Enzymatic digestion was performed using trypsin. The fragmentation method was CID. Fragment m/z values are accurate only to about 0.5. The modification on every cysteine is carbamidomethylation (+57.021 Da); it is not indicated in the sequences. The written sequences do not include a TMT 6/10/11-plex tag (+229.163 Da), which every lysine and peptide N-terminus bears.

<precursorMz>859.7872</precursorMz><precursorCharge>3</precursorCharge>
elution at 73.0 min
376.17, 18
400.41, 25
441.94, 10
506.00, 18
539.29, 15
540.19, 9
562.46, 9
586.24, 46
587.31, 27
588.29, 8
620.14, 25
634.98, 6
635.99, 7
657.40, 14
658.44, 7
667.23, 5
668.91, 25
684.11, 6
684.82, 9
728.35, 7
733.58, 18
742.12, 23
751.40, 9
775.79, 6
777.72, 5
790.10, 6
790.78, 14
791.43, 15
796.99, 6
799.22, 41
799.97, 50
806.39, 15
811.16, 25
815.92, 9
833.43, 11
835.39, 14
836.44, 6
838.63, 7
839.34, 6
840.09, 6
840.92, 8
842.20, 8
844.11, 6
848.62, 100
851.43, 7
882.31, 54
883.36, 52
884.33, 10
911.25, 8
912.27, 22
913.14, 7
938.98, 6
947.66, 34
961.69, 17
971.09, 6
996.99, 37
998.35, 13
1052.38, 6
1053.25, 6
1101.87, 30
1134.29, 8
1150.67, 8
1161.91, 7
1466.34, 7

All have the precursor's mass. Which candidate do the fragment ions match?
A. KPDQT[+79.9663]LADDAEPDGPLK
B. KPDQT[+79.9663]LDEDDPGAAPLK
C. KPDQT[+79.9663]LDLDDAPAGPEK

Best fit: B

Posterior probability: 0.99
Identified fragments: 376.17 y1 +K | 586.24 y3 +PL | 657.40 y4 +A | 728.35 y5 +A | 882.31 y7 +PG | 441.94 y7(2+) | 400.41 b3(2+) +KPD | 668.91 b7(2+) | 733.58 b8(2+) +E | 790.78 b9(2+) +D | 848.62 b10(2+) +D | 1101.87 b16(2+) | 840.92 y14-H3PO4(2+) | 506.00 b5-H3PO4(2+) | 562.46 b6-H3PO4(2+) | 620.14 b7-H3PO4(2+) | 684.82 b8-H3PO4(2+) | 742.12 b9-H3PO4(2+) | 839.34 b10-H2O(2+) | 912.27 b13-H3PO4(2+) | 1052.38 b16-H3PO4(2+) | 799.22 b3 or b10-H3PO4(2+) | 947.66 y15(2+) or b14-H3PO4(2+) | 658.44 y4 M+1